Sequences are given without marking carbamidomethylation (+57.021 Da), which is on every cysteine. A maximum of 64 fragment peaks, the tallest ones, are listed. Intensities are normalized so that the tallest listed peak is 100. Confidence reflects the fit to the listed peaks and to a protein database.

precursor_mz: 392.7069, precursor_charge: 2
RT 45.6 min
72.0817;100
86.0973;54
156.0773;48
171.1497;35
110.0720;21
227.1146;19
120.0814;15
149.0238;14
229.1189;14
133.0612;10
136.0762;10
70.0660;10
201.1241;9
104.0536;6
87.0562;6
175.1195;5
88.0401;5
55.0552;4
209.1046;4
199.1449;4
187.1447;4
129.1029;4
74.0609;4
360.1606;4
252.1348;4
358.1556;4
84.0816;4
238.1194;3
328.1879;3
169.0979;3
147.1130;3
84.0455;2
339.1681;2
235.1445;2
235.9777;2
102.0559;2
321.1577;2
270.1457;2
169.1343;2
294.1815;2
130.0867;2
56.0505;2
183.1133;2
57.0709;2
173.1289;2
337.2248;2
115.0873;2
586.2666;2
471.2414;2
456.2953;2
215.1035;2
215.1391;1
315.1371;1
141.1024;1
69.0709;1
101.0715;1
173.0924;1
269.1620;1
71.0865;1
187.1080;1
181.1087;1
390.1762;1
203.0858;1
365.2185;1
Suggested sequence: VVDLMAH (95%)
Modifications: none | Formula: C34H57N9O10S | Calculated mass: 783.3949 Da | Error: +5.5 ppm | Explained intensity: 69% | Bond coverage: 5 of 6 | Neutral mass: 783.399 Da | Stretches of unproven order: none
Peak annotations:
| m/z | ion |
|---|---|
| 72.0817 | imm V |
| 86.0973 | imm L/I |
| 88.0401 | imm D |
| 104.0536 | imm M |
| 110.0720 | imm H |
| 156.0773 | y1 |
| 171.1497 | a2 |
| 187.1080 | VD-28 internal |
| 199.1449 | b2 |
| 201.1241 | DL-28 internal |
| 203.0858 | MA internal |
| 209.1046 | y2-18 |
| 215.1035 | VD internal |
| 227.1146 | y2 |
| 229.1189 | DL internal |
| 328.1879 | VDL internal |
| 358.1556 | y3 |
| 360.1606 | DLM internal |
| 471.2414 | y4 |
| 586.2666 | y5 |

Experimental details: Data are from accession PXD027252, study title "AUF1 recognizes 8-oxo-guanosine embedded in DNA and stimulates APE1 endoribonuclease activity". Origin (species): Homo sapiens. enzyme=trypsin. How were the spectra acquired? On Q Exactive, using HCD.